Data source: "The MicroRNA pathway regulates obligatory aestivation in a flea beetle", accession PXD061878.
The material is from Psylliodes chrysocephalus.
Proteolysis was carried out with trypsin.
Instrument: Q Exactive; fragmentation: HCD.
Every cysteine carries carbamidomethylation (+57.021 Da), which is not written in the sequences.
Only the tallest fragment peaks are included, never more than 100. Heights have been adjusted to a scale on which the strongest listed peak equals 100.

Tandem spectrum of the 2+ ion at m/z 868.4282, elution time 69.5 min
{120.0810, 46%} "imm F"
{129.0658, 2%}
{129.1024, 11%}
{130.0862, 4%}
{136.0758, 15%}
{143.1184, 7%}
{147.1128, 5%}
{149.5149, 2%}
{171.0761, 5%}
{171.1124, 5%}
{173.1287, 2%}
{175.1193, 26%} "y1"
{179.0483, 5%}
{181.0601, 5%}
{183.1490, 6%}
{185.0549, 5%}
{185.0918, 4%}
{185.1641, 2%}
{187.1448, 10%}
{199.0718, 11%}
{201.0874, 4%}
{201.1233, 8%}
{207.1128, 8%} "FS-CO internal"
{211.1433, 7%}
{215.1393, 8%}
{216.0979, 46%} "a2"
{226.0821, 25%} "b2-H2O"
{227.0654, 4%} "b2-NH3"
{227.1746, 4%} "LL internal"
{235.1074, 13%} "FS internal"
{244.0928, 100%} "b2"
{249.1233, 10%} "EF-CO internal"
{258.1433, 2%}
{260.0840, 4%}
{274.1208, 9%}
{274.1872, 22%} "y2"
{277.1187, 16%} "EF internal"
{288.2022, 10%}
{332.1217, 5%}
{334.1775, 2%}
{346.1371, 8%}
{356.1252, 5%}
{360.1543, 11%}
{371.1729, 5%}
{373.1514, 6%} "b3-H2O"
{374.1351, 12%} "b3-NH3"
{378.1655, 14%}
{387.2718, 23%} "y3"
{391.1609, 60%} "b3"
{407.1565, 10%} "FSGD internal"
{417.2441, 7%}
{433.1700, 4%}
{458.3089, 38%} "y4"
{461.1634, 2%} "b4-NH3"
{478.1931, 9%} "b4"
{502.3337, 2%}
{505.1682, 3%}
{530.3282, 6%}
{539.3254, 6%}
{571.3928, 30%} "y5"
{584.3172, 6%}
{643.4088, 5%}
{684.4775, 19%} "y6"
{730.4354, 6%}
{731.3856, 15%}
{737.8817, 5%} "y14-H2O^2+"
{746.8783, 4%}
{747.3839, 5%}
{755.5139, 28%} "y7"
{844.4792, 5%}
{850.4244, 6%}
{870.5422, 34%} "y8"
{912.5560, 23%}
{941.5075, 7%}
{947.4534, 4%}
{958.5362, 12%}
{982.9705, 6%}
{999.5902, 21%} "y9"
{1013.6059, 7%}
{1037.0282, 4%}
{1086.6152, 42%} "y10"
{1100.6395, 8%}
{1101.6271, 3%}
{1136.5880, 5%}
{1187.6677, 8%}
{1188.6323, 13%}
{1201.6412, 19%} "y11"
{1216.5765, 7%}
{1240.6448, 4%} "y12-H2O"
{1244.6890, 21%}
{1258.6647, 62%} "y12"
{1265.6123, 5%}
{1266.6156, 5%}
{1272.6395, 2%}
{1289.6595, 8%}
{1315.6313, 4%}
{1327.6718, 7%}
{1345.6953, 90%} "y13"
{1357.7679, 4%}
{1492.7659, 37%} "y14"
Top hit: NEFSGDSEDALLAIVR (almost certain, 99%)
PTMs: none
Chemical formula: C74H118N20O28
Calculated mass: 1734.8424 Da
Intensity explained: 66%
Cleavages seen: 14 of 15
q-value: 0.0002
Source protein: Annexin (PSYICH_LOCUS1839, A0A9P0G7L0)
Measured neutral mass: 1734.842 Da